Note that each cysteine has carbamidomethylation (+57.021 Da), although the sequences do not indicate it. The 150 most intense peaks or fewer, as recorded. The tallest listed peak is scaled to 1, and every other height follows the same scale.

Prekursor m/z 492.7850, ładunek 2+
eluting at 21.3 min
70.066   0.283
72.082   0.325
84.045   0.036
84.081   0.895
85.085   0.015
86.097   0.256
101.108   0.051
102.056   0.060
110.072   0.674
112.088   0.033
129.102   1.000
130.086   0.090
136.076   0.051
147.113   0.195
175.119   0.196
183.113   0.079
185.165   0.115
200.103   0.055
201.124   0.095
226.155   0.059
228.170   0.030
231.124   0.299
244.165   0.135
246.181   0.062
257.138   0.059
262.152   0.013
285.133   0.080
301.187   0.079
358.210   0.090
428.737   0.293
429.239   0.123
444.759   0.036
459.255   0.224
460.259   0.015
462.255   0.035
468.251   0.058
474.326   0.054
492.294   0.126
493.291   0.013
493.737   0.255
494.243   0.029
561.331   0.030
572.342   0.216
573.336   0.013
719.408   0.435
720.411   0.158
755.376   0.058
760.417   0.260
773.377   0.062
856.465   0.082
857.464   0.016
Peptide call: KHFLTGGPK
Estimated confidence: firm, 99%
PTMs: none; Formula: C46H73N13O11; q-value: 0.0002; Measured neutral mass: 983.555 Da
Fragment annotation: imm P = 70.066, imm K-NH3 = 84.081, imm K-NH3 13C = 85.085, imm L/I = 86.097, a1 = 101.108, imm H = 110.072, y1-H2O = 129.102, y1-NH3 = 130.086, y1 = 147.113, y2-H2O = 226.155, y2 = 244.165, int. HF-CO = 257.138, int. HF = 285.133, y3 = 301.187, y4 = 358.210, y8 2+ = 428.737, y8 2+ 13C = 429.239, y5 = 459.255, y5 13C = 460.259, y6 = 572.342, y7 = 719.408, y7 13C = 720.411, y8 = 856.465, y8 13C = 857.464

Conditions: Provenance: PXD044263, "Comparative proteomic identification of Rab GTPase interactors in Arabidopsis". The biological source of the sample is Arabidopsis thaliana. Recorded for this sample: strain: Col-0; material: roots; treatment: naphthyl acetic acid; dose: 5 µM; time: 3 days after treatment (17 days growth); medium: 0.3x Murashige and Skoog, 1% sucrose, liquid; extract: anti-GFP co-immunoprecipitation of crosslinked microsomes. Enzyme: trypsin. Spectra from Q Exactive.